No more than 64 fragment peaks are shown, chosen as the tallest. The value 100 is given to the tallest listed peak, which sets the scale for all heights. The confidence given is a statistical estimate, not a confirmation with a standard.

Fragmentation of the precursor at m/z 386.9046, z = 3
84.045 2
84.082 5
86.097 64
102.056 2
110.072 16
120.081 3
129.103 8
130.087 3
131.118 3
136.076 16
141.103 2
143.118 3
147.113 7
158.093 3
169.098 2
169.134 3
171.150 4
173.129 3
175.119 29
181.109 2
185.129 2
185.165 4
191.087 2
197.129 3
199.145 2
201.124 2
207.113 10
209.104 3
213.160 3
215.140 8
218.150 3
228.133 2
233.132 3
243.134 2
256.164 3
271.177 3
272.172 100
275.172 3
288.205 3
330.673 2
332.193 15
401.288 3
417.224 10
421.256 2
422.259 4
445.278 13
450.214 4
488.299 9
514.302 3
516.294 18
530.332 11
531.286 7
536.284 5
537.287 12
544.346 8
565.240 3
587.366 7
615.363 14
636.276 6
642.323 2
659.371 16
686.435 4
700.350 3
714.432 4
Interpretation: RPYVVVLGGAK (very high)
Formula: C54H91N15O13; Theoretical neutral mass: 1157.6921 Da; Error: -0.1 ppm; Cleavages seen: 8 of 10; Protein: Phosphoglycerate kinase (pgk, A0ABY3ZB14); Location: 192-202; Measured neutral mass: 1157.692 Da; Residues whose order the peaks leave open: R1-Y3
Identified fragments:
* 86.097 = imm(L/I)
* 516.294 = b4
* 136.076 = imm(Y)
* 332.193 = y4
* 615.363 = b5
* 445.278 = y5
* 417.224 = b3
* 488.299 = a4
* 544.346 = y6
* 129.103 = y1-18
* 147.113 = y1
* 587.366 = a5
* 84.082 = imm(K-17)
* 714.432 = b6
* 686.435 = a6
* 275.172 = y3
* 218.150 = y2
* 130.087 = y1-17
* 201.124 = y2-17
* 228.133 = int(LGG)

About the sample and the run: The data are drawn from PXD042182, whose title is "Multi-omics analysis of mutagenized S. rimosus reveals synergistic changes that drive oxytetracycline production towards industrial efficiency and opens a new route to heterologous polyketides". Sample source (organism): Streptomyces rimosus subsp. rimosus. Sample details: material: cells. Proteins were cut into peptides with trypsin. Data acquired on Q Exactive HF. Fragments with a clear isotope pattern were recalculated as singly charged ions.